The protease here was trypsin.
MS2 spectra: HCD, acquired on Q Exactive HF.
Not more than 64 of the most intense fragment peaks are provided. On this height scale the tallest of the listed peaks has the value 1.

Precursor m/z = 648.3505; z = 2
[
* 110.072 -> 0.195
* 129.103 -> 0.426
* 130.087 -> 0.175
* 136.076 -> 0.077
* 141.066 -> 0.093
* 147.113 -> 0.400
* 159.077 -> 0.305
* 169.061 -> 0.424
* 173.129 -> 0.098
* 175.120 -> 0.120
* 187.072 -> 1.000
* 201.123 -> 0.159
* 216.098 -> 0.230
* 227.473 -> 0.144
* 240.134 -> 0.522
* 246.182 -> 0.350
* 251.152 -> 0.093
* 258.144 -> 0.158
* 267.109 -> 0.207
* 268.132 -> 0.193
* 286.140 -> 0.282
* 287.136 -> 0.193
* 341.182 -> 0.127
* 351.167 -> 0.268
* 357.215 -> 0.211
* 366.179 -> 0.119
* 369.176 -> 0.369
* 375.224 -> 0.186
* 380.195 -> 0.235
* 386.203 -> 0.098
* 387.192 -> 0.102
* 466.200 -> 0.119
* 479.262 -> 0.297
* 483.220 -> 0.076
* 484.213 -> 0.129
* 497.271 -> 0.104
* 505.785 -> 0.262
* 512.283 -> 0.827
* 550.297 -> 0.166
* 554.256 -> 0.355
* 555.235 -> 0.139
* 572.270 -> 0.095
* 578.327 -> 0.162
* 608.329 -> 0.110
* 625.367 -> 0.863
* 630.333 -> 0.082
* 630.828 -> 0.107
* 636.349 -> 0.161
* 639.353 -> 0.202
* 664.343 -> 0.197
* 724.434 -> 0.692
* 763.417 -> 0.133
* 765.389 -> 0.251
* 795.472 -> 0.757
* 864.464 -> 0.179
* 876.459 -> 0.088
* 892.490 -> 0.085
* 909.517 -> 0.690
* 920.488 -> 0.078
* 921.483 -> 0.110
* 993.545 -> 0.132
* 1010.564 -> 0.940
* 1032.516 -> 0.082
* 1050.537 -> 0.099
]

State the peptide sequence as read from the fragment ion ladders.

Precursor: m/z 648.3505; charge: 2+; neutral mass: 1294.686 Da.

y ions, from the C-terminus, starting at water plus a proton (19.018):
y1 147.113: +128.095 = K
y2 246.182: +99.069 = V
y3 375.224: +129.042 = E
y4 512.283: +137.059 = H
y5 625.367: +113.084 = L/I
y6 724.434: +99.067 = V
y7 795.472: +71.038 = A
y8 909.517: +114.045 = N
y9 1010.564: +101.047 = T
Spacing between the final y ion and MH+: 285.13 = a gap consistent with E + R, or V + W

b fragments, read from the N-terminus, starting with one proton (1.007):
b(n) 187.072: +186.065 = a gap consistent with W, or A + D, or E + G
b(n) 286.140: +99.068 = V
b(n) 387.192: +101.052 = T
b(n) 572.270: +185.078 = a gap consistent with A + N, or G + Q
b(n) 921.483: +349.213 = a gap that this step does not resolve
(MH+ - H2O) less the final b ion: 356.20 = a gap that this step does not resolve

Combined: <gap 186.065>VTNAVLHEVK. These steps give only the mass of each gap. Leu and Ile weigh the same, so both are written L.

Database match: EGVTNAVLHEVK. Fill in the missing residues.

Gap 186.065 -> EG (186.064)
Peptide mass: 1294.688 Da (calculated).

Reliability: confident, 99%
Identified fragments: b2 (187.072); y9 (1010.564); y5 (625.367); y4 (512.283); y7 (795.472); y6 (724.434); y8 (909.517); y1-H2O (129.103); b2-H2O (169.061); y1 (147.113); b4-H2O (369.176); b6-H2O (554.256); y2 (246.182); a2 (159.077); internal VLHE (479.262); b3 (286.140); y9 2+ (505.785); internal LHE (380.195); internal TN (216.098); y3-H2O (357.215); internal HE (267.109); precursor-H2O 2+ (639.353); Imm-H (110.072); b3-H2O (268.132); internal TNA (287.136); y3 (375.224); y1-NH3 (130.087); internal VT (201.123); a3 (258.144); y9-NH3 (993.545); internal HEV (366.179); b9 (921.483); y9-NH3 2+ (497.271); b4 (387.192); internal VTNA (386.203); internal VT-CO (173.129); b6 (572.270); internal LH (251.152); y8-NH3 (892.490); b10-H2O (1032.516); b5-H2O (483.220)